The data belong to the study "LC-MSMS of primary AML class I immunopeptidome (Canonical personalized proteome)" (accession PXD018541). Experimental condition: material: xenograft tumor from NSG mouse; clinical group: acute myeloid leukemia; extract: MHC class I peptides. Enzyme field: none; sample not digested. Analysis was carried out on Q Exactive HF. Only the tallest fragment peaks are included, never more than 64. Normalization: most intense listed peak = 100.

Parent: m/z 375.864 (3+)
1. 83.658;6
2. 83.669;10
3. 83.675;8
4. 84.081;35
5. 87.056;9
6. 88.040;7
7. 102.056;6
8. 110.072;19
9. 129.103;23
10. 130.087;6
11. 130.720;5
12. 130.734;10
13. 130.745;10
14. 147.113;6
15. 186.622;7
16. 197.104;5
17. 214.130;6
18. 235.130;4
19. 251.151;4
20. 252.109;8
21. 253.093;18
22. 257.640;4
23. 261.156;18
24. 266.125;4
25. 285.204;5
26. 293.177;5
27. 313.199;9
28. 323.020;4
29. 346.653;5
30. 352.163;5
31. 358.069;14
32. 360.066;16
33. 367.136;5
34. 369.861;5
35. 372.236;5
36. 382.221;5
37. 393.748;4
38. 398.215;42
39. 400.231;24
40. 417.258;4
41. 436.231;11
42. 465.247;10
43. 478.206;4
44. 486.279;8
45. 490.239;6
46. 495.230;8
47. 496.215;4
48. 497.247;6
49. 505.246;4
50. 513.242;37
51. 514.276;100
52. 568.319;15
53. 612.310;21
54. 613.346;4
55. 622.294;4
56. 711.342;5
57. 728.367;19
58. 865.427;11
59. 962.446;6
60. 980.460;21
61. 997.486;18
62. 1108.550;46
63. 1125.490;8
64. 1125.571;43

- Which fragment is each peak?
  147.113 = y1 +K, 261.156 = y2 +N, 398.215 = y3 +H, 513.242 = y4 +D, 612.310 = y5 +V, 214.130 = b2 +GR, 313.199 = b3 +V, 400.231 = b4 +S, 514.276 = b5 +N, 257.640 = b5++, 613.346 = b6 +V, 728.367 = b7 +D, 865.427 = b8 +H, 490.239 = b9++ +N, 129.103 = y1-H2O, 130.087 = y1-NH3, 495.230 = y4-H2O, 496.215 = y4-NH3, 197.104 = b2-NH3, 382.221 = b4-H2O, 497.247 = b5-NH3, 711.342 = b7-NH3, 962.446 = b9-NH3, 285.204 = a3, 372.236 = a4, 486.279 = a5, 369.861 = precursor-H2O+++, 1125.571 = precursor, 252.109 = int HN, 253.093 = int DH, 352.163 = int VDH, 367.136 = int DHN, 84.081 = imm. K-NH3, 87.056 = imm. N, 88.040 = imm. D, 110.072 = imm. H

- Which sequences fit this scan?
  1) GRVSNVDHNK, secure